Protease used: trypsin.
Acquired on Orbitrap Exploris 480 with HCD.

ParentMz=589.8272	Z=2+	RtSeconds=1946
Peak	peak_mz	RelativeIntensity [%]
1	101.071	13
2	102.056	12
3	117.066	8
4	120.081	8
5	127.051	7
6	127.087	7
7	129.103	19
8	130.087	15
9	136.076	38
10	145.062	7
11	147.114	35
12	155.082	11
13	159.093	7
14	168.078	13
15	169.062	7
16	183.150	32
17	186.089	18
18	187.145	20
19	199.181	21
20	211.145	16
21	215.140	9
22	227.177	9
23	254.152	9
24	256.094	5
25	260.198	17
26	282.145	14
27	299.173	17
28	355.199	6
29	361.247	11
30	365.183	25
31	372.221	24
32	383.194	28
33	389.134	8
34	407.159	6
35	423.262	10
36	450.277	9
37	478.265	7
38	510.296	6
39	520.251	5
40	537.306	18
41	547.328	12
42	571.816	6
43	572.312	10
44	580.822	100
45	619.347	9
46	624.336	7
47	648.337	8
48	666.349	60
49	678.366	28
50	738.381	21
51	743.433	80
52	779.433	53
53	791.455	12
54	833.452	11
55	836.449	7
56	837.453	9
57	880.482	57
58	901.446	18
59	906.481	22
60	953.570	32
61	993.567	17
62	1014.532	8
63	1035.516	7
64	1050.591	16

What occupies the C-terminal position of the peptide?
K, lysine.

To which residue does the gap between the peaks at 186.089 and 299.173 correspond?
Delta = 113.084; match: leucine or isoleucine (L/I) (residue mass 113.084).

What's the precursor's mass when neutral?
The m/z less the proton mass (1.00728), all multiplied by 2, is 1177.640 Da.

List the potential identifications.
QGLTLENYLK (0.99)

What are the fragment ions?
580.822 (parent-H2O(2+)), 666.349 (y5), 880.482 (y7), 779.433 (y6), 136.076 (imm(Y)), 147.114 (y1), 383.194 (b4-NH3), 738.381 (b7-H2O), 187.145 (internal-LT-CO), 129.103 (y1-H2O), 186.089 (b2), 537.306 (y4), 901.446 (b8-H2O), 260.198 (y2), 993.567 (y8), 299.173 (b3), 1050.591 (y9), 130.087 (y1-NH3), 282.145 (b3-NH3), 168.078 (b2-H2O), 101.071 (a1), 102.056 (imm(E)), 423.262 (y3), 215.140 (internal-LT), 1014.532 (b9-H2O), 648.337 (y5-H2O), 624.336 (b6-H2O), 169.062 (b2-NH3), 407.159 (internal-ENY)

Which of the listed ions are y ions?
y1, y2, y3, y4, y5, y6, y7, y8 and y9.

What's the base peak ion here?
Identity of m/z 580.822: parent-H2O(2+) - the whole peptide after loss of water.